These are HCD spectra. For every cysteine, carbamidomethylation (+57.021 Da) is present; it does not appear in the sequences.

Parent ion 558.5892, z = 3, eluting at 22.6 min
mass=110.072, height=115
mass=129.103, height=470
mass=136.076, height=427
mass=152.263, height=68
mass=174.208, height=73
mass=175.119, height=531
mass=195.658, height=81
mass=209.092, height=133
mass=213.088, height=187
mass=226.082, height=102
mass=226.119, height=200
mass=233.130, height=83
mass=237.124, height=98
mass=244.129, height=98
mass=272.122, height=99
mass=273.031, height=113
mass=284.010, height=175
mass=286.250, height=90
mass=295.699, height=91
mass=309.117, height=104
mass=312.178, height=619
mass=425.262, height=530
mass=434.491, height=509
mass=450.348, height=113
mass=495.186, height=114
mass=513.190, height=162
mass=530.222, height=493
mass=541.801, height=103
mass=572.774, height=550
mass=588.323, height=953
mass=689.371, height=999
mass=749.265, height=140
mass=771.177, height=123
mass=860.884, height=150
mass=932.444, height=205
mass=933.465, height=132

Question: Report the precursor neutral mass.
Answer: 1672.746 Da, obtained as 3 × (m/z − 1.00728).

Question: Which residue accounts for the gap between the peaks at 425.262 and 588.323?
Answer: The separation is 163.061, consistent with tyrosine (Y) at residue mass 163.063.

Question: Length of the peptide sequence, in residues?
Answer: 14 residues long.

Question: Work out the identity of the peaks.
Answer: {"y1+": 175.119, "y2+": 312.178, "y3+": 425.262, "y4+": 588.323, "y5+": 689.371, "y9++": 572.774, "b2+": 244.129, "b5+": 530.222, "b2-H2O+": 226.119, "b5-NH3+": 513.190, "int. PD": 213.088, "imm H": 110.072, "imm Y": 136.076}

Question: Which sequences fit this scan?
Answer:
1. DKDGNPDNETYLHR (almost certain, 99%)

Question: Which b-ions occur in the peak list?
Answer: b2 and b5.